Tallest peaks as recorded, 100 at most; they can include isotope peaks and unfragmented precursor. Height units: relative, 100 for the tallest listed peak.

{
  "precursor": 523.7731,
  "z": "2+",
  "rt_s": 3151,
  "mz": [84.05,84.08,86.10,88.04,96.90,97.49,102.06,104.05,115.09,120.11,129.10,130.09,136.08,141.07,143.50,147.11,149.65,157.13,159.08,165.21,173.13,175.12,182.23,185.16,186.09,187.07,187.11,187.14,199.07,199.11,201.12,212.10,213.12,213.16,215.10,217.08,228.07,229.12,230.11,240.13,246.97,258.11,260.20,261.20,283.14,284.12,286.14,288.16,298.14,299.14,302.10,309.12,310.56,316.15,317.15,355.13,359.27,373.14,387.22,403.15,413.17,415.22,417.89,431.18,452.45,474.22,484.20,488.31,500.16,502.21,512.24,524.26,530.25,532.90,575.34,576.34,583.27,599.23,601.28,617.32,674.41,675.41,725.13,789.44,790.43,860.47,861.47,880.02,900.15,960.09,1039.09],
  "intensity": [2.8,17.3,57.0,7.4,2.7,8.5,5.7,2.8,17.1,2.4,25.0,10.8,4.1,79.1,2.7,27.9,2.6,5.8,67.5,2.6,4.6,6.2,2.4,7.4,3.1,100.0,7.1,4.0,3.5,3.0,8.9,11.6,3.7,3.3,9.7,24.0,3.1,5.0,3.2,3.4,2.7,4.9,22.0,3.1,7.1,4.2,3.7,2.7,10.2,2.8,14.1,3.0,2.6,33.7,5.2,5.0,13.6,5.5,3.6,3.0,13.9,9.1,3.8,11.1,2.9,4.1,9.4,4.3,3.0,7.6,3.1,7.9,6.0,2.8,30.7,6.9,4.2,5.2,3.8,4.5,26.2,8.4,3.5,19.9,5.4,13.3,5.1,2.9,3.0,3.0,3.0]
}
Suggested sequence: ADADVSEVIK
Estimated probability: 99%
Elemental formula: C44H75N11O18
Monoisotopic mass: 1045.5292 Da
Mass error: +2.4 ppm
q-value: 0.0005
Precursor neutral mass: 1045.532 Da
Order taken from the database: A1-D2
Annotation:
- 84.05: imm. E-H2O
- 84.08: imm. K-NH3
- 86.10: imm. L/I
- 88.04: imm. D
- 102.06: imm. E
- 129.10: y1-H2O
- 130.09: y1-NH3
- 147.11: y1
- 159.08: a2
- 185.16: int(VI-CO)
- 187.07: b2
- 187.11: int(VS)
- 199.07: int(SE-H2O)
- 201.12: int(EV-CO)
- 213.16: int(VI)
- 215.10: int(DV)
- 217.08: int(SE)
- 229.12: int(EV)
- 230.11: a3
- 258.11: b3
- 260.20: y2
- 261.20: y2 iso1
- 286.14: int(ADV)
- 298.14: int(VSE-H2O)
- 299.14: int(VSE-H2O) iso1
- 302.10: int(DAD)
- 316.15: int(VSE)
- 317.15: int(VSE) iso1
- 355.13: b4-H2O
- 359.27: y3
- 373.14: b4
- 415.22: int(VSEV)
- 431.18: int(DVSE)
- 488.31: y4
- 575.34: y5
- 576.34: y5 iso1
- 674.41: y6
- 675.41: y6 iso1
- 789.44: y7
- 790.43: y7 iso1
- 860.47: y8
- 861.47: y8 iso1

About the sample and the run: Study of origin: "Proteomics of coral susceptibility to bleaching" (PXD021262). The study asks how coral proteomes relate to susceptibility to thermal bleaching. Colonies of Montipora capitata were split in half; one half was heated to 30°C to induce bleaching while the other stayed at ambient 25°C, and samples were taken before bleaching and at time points through recovery. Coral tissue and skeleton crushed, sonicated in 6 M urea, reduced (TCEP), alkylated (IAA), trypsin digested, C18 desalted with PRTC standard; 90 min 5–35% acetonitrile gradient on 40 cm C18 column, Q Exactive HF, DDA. The sample: organism: Montipora capitata; material: coral tissue and skeletal matrix. The enzyme used for digestion was trypsin. Fragmentation | HCD.